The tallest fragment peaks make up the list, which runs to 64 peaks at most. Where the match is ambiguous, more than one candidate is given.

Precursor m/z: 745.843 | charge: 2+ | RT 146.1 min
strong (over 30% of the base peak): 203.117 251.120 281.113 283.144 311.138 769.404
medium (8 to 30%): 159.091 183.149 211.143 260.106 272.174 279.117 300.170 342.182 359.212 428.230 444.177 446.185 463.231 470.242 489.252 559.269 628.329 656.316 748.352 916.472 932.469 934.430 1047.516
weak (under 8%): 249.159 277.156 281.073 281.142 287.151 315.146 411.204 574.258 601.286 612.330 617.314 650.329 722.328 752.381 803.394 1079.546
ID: FMPIMQWLYFD
ID confidence: very high
PTMs: none
Molecular formula: C74H99N13O16S2
Backbone bonds with an ion: 6 of 10
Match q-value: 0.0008
Taxon: Cricetulus griseus
Observed mass: 1489.671 Da
Residues whose order the peaks leave open: F1-M2, P3-I4, M5-Q6, F10-D11
Peak labels:
imm(W)	159.091
a2	251.120
b2	279.117
y2	281.113
int(MPI)	342.182
int(QWL)	428.230
y3	444.177
int(MQW)	446.185
int(WLY)	463.231
int(PIMQ)	470.242
b4	489.252
int(IMQW)	559.269
b6	748.352
int(PIMQWL)	769.404
b7	934.430
b8	1047.516

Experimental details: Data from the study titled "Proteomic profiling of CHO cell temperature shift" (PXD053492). The sample is from Cricetulus griseus. The sample: strain: CHO-K1 (monoclonal antibody producing); material: cells; medium: SFM-II; treatment: temperature shift to 31 °C. Enzymatic digestion was performed using trypsin. Recorded with HCD fragmentation (instrument: Orbitrap Eclipse).